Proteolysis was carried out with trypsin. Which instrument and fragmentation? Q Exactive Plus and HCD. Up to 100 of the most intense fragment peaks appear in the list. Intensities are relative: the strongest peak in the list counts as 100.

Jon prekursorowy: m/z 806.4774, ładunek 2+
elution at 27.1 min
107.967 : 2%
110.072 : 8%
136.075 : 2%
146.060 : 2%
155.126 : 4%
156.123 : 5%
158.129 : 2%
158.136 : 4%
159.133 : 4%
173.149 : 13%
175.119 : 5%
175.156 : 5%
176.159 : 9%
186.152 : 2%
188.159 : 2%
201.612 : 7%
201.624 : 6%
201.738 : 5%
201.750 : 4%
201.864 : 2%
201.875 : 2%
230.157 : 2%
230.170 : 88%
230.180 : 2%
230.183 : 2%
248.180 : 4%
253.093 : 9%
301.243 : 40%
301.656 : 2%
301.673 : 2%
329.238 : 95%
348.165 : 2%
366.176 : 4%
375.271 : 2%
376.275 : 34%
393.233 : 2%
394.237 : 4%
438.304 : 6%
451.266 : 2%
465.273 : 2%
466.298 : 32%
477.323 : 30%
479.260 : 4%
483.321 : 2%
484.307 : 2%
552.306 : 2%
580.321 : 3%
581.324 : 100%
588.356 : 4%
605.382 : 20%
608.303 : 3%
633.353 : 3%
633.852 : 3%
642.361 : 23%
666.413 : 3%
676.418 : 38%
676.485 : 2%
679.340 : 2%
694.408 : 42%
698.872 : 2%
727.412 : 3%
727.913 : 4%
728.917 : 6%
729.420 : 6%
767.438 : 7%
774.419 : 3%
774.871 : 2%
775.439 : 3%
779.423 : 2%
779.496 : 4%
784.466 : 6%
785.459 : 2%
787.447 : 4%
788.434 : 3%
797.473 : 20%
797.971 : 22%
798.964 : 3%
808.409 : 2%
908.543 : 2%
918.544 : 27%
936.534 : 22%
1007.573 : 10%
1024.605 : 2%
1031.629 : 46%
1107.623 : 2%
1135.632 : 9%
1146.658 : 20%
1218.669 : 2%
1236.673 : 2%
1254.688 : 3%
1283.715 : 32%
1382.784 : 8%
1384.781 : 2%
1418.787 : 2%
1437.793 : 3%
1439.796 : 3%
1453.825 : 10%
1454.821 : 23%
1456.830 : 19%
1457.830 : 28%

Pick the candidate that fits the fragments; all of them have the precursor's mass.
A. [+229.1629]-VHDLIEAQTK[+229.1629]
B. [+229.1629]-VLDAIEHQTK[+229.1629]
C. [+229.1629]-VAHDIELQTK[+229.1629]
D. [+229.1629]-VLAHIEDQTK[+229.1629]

Answer: A

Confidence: 99%
Ions assigned:
376.275: y1
477.323: y2
605.382: y3
676.418: y4
918.544: y6
1031.629: y7
1146.658: y8
1283.715: y9
642.361: y9^2+
329.238: b1
466.298: b2
581.324: b3
694.408: b4
936.534: b6
1007.573: b7
1135.632: b8
1236.673: b9
588.356: y3-17
787.447: y5-18
788.434: y5-17
451.266: y6-17^2+
633.353: y9-18^2+
633.852: y9-17^2+
1218.669: b9-18
301.243: a1
438.304: a2
666.413: a4
908.543: a6
797.473: parent-18^2+
253.093: int(HD)
366.176: int(HDL)
479.260: int(HDLI)
110.072: immonium H
230.170: tag ion
797.971: parent-18^2+ 13C